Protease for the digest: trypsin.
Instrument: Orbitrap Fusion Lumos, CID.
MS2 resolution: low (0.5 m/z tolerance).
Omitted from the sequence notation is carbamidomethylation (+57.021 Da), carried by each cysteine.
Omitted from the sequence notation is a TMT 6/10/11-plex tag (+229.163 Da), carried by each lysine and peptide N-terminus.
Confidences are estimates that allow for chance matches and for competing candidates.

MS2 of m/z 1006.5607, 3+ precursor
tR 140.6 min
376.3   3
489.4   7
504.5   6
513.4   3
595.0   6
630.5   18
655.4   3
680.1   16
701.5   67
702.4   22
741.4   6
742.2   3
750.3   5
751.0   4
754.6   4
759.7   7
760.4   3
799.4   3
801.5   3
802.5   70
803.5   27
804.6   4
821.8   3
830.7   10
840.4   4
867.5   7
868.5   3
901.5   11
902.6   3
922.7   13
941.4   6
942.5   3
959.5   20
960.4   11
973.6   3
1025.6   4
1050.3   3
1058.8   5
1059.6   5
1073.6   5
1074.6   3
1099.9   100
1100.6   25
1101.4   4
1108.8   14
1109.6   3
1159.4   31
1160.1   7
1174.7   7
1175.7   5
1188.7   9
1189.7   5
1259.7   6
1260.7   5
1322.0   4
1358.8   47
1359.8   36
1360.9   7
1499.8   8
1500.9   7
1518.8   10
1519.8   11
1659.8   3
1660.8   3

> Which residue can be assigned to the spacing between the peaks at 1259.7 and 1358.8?
Spacing 99.1 -> valine (V), residue mass 99.1.

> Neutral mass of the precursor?
3016.660 Da [(m/z − 1.00728) × 3].

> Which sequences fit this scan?
APGSLVISAYAVCPDITATVTPDLK (almost certain, 99%)

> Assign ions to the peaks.
376.3  y1
489.4  y2
630.5  b11²⁺
655.4  b5
680.1  b12²⁺
701.5  y4
702.4  y4+i
741.4  y12-H2O²⁺
750.3  y12²⁺
754.6  b6
799.4  b14-H2O²⁺
802.5  y5
803.5  y5+i
830.7  y13²⁺
867.5  b7
868.5  b7+i
901.5  y6
902.6  y6+i
922.7  b16²⁺
1025.6  b9
1073.6  y8
1074.6  y8+i
1099.9  b20-H2O²⁺
1108.8  b20²⁺
1159.4  b21²⁺
1174.7  y9
1175.7  y9+i
1188.7  b10
1189.7  b10+i
1259.7  b11
1260.7  b11+i
1358.8  b12
1359.8  b12+i
1499.8  y12
1518.8  b13
1519.8  b13+i
1659.8  y13
1660.8  y13+i

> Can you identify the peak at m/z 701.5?
The ion observed at m/z 701.5 is y4. It represents the last 4 residues (PDLK), charge 1+.